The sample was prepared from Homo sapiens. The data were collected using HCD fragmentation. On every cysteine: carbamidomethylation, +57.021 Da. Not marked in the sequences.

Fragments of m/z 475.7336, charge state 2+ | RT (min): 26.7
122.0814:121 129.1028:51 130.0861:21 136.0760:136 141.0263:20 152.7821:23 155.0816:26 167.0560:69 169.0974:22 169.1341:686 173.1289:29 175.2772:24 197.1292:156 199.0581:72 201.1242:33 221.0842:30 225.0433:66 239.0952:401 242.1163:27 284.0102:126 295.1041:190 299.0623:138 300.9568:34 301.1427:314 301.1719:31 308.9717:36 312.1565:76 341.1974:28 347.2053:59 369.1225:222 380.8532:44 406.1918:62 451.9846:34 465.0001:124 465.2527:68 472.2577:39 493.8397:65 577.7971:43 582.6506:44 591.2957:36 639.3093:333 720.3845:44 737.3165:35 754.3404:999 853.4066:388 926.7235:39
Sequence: PVDYEATR [95%]
Elemental formula: C41H63N11O15
Stretches of unproven order: Y4-E5, A6-R8
Identified fragments: 136.0760 Y immonium | 169.1341 a2 | 197.1292 b2 | 312.1565 b3 | 347.2053 y3 | 639.3093 y5 | 737.3165 y6-NH3 | 754.3404 y6 | 853.4066 y7